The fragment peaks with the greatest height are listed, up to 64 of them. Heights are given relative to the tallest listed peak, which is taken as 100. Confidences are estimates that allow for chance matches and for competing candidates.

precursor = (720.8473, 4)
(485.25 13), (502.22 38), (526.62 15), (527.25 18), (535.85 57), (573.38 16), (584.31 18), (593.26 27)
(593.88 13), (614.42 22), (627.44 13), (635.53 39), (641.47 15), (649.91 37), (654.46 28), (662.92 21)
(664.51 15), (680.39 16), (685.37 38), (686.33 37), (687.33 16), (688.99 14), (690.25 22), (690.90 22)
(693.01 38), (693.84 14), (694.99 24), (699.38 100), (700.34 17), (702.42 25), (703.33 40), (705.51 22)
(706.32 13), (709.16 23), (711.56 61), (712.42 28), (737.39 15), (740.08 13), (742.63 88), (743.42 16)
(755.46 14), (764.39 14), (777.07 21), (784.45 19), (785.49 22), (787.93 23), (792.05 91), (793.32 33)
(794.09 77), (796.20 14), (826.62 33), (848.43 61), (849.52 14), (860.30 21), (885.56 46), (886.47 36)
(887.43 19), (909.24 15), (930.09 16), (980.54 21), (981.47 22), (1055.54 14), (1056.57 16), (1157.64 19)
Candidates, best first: {"GEAPLWNEEDGWVVLDPPSDTAVVER": "90%"}
Chemical formula: C128H190N32O44
Explained intensity: 30%
Cleavages seen: 7 of 25
Fragment ions:
502.22,y(4)
573.38,y(5)
535.85,y(10)²⁺
649.91,y(12)²⁺
699.38,y(13)²⁺
654.46,b(6)
742.63,b(13)²⁺
792.05,b(14)²⁺
848.43,b(15)²⁺
485.25,y(4)-NH3

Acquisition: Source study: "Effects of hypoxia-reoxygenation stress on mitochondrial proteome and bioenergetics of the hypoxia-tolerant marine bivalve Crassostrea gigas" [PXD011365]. The sample analysed here came from Magallana gigas. Experimental condition: material: gill mitochondria; extract: phosphoprotein-enriched mitochondrial proteins. Enzymatic digestion was performed using trypsin. Low-resolution MS/MS; allow 0.5 m/z on fragment masses.